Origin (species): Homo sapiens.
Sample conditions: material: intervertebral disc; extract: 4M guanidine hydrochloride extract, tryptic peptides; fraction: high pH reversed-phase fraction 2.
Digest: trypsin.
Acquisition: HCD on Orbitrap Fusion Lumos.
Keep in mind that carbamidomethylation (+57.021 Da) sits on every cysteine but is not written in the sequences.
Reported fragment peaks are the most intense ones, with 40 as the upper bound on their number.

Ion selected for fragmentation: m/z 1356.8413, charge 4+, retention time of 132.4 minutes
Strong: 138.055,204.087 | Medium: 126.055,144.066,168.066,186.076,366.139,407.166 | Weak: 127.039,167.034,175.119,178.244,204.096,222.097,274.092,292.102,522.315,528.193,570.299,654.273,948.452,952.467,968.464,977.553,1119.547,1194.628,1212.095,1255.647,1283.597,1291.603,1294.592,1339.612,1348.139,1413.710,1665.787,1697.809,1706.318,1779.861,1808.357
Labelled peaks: nothing assigned
Proposed sequence: no reliable match
Measured neutral mass: 5423.336 Da